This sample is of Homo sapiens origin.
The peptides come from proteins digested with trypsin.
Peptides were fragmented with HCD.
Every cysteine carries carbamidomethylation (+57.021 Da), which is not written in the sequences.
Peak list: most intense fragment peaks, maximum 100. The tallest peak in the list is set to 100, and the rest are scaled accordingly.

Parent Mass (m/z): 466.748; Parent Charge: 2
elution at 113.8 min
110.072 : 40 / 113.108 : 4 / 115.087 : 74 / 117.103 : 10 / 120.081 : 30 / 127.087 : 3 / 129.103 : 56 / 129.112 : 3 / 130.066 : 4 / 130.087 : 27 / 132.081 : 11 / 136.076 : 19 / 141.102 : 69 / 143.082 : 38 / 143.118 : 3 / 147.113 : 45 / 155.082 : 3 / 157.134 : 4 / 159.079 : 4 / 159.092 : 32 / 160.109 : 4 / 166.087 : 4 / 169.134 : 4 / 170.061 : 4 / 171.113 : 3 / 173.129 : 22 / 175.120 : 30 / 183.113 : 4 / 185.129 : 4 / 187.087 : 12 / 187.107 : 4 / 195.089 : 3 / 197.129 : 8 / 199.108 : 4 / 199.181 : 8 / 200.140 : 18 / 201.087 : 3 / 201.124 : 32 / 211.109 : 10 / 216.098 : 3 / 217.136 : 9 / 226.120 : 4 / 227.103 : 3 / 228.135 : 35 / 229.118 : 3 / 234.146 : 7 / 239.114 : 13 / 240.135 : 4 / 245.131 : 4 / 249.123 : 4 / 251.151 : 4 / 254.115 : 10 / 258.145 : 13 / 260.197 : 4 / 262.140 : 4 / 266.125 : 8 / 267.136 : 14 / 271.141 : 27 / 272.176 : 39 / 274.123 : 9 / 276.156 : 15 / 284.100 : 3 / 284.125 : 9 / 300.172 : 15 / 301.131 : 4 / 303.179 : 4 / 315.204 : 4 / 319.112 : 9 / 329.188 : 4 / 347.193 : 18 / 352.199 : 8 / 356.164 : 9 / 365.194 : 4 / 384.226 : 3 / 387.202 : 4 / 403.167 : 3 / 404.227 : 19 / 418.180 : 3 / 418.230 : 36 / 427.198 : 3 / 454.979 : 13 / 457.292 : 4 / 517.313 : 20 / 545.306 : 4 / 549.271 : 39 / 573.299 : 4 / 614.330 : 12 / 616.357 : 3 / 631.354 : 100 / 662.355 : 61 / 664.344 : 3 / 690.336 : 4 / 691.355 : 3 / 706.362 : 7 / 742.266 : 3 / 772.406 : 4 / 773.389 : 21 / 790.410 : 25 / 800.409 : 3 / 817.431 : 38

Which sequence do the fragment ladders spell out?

Precursor m/z 466.748, charge 2+, neutral mass 931.481 Da.

y series, C-terminal residue first, counted from water plus a proton (19.018):
y1 147.113: +128.095 = K
y2 276.156: +129.043 = E
y3 347.193: +71.037 = A
y4 418.230: +71.037 = A
y5 549.271: +131.041 = M
y6 662.355: +113.084 = L/I
y7 790.410: +128.055 = Q
Remaining mass between the last y ion and MH+: 142.08 = maybe A + A

b series, read from the N-terminus, starting from a proton (1.007):
b(n) 143.082: +142.075 = maybe A + A
b(n) 271.141: +128.059 = Q
b(n) 384.226: +113.085 = L/I

Reading, N- to C-terminus: <142.075>QLMAAEK (unresolved stretches are given as masses). L is written for L/I.

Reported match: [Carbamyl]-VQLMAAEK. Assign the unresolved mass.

Gap 142.075 -> [Carbamyl]-V (142.074)
Total: 931.480 Da calculated, 931.481 Da from the precursor.

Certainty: confident
Fragment matches: y1 147.113, y2 276.156, y3 347.193, y4 418.230, y5 549.271, y6 662.355, y7 790.410, b1 143.082, b2 271.141, b3 384.226, y1-H2O 129.103, y1-NH3 130.087, y2-H2O 258.145, y7-H2O 772.406, y7-NH3 773.389, b2-NH3 254.115, a1 115.087, int MAA 274.123, int MAAE 403.167